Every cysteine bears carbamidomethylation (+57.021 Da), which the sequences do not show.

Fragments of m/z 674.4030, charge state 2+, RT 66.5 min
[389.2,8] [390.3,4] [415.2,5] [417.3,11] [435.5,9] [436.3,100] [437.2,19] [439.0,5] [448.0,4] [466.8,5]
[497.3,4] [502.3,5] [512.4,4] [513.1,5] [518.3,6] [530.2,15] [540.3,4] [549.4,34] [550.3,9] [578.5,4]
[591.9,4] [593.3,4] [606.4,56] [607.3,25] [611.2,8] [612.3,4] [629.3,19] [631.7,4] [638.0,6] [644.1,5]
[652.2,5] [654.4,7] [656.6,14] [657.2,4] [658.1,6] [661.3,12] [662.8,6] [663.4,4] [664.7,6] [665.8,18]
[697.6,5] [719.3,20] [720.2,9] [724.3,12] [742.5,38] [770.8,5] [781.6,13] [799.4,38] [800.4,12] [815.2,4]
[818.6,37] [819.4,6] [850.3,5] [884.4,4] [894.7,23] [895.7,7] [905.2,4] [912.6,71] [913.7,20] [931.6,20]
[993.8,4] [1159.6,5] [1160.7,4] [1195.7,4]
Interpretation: TSDLIVLGLPWK(+6.02)
Probability correct: 99%
Competing matches: none
PTMs: a heavy SILAC label on K12; Molecular formula: C58[13C]6H104N14O17; Calculated monoisotopic mass: 1346.7905 Da; Error: +0.7 ppm; Share of listed intensity explained: 75%; Cleavages seen: 8 of 11; From protein: TAR DNA-binding protein 43 (Tardbp, Q921F2); Residues whose order the peaks leave open: T1-S2, D3-L4, P10-W11
Ion assignments:
[389.2,8] [a4] [390.3,4] [?] [415.2,5] [?] [417.3,11] [b4] [435.5,9] [?] [436.3,100] [y3] [437.2,19] [y3 M+1] [439.0,5] [?] [448.0,4] [?] [466.8,5] [?]
[497.3,4] [?] [502.3,5] [a5] [512.4,4] [b5-18] [513.1,5] [?] [518.3,6] [?] [530.2,15] [b5] [540.3,4] [?] [549.4,34] [y4] [550.3,9] [y4 M+1] [578.5,4] [?]
[591.9,4] [?] [593.3,4] [?] [606.4,56] [y5] [607.3,25] [y5 M+1] [611.2,8] [?] [612.3,4] [?] [629.3,19] [b6] [631.7,4] [?] [638.0,6] [?] [644.1,5] [?]
[652.2,5] [?] [654.4,7] [?] [656.6,14] [?] [657.2,4] [?] [658.1,6] [?] [661.3,12] [?] [662.8,6] [?] [663.4,4] [?] [664.7,6] [?] [665.8,18] [?]
[697.6,5] [?] [719.3,20] [y6] [720.2,9] [y6 M+1] [724.3,12] [b7-18] [742.5,38] [b7] [770.8,5] [?] [781.6,13] [?] [799.4,38] [b8] [800.4,12] [b8 M+1] [815.2,4] [?]
[818.6,37] [y7] [819.4,6] [y7 M+1] [850.3,5] [?] [884.4,4] [?] [894.7,23] [b9-18] [895.7,7] [b9-18 M+1] [905.2,4] [?] [912.6,71] [b9] [913.7,20] [b9 M+1] [931.6,20] [y8]
[993.8,4] [?] [1159.6,5] [y10] [1160.7,4] [y10 M+1] [1195.7,4] [b11]

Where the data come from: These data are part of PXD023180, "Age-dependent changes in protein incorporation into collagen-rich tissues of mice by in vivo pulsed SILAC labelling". The sample comes from Mus musculus. Male mice were fed a heavy-lysine SILAC diet for 3-week pulses at different ages (weaning to 7 weeks, with or without a 3-week light chase; 12–15 weeks; 42–45 weeks). The study measured new protein incorporation into cartilage, bone, skin and plasma to follow proteome turnover during skeletal growth and ageing. Sample details: treatment: pulsed SILAC heavy lysine diet. Enzyme used for proteolysis: trypsin. Fragmented by CID. MS2 resolution: low (0.5 m/z tolerance).